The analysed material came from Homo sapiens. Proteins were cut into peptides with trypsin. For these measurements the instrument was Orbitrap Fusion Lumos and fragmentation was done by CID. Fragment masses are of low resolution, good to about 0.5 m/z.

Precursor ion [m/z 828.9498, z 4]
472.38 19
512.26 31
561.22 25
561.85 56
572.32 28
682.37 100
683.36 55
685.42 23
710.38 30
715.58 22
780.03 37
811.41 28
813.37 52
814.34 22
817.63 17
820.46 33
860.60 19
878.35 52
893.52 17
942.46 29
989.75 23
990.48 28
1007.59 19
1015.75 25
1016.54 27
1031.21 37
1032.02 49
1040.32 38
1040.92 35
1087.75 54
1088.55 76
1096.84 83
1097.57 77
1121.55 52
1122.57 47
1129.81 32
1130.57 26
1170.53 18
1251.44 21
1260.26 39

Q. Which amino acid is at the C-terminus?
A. Arginine [R].

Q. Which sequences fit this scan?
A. [TMT6plex]-LTQLQELDLSNNHLETLPDNLGLSHLR [99%]

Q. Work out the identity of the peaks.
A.
* 512.26 = y(4)+
* 682.37 = y(6)+
* 1121.55 = y(10)+
* 561.22 = y(10)++
* 1015.75 = y(18)++
* 1129.81 = y(20)++
* 572.32 = b(3)+
* 685.42 = b(4)+
* 813.37 = b(5)+
* 942.46 = b(6)+
* 1170.53 = b(8)+
* 989.75 = b(15)++
* 1040.32 = b(16)++
* 1096.84 = b(17)++
* 683.36 = y(6)+ isotope
* 814.34 = b(5)+ isotope

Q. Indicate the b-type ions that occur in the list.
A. b3, b4, b5, b6, b8, b15, b16 and b17.